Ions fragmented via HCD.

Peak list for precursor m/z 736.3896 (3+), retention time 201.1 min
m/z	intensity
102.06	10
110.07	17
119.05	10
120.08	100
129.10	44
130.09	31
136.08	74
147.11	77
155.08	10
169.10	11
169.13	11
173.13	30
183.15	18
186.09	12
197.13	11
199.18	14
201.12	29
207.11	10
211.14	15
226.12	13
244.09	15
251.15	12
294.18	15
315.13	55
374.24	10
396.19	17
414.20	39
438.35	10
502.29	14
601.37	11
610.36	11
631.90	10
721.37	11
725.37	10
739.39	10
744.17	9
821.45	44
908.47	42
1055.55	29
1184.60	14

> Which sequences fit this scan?
QDAVPLTLGQEFSGYVQQVK (prob. 99%)

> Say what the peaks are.
102.06: imm(E)
120.08: imm(F)
129.10: y1-H2O+
130.09: y1-NH3+
136.08: imm(Y)
147.11: y1+
169.13: internal VP-CO
183.15: internal PL-CO
186.09: internal GQ
197.13: internal VP
211.14: internal PL
244.09: b2+
315.13: b3+
374.24: y3+
396.19: b4-H2O+
414.20: b4+
502.29: y4+
601.37: y5+
610.36: internal PLTLGQ
725.37: b7+
821.45: y7+
908.47: y8+
1055.55: y9+
1184.60: y10+

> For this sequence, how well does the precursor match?
m/z calculated: 736.3829. Resulting error: +9.0 ppm.

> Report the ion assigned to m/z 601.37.
m/z 601.37 corresponds to y5+, i.e. the last 5 residues (VQQVK), charge 1+.

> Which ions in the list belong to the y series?
y1, y3, y4, y5, y7, y8, y9 and y10.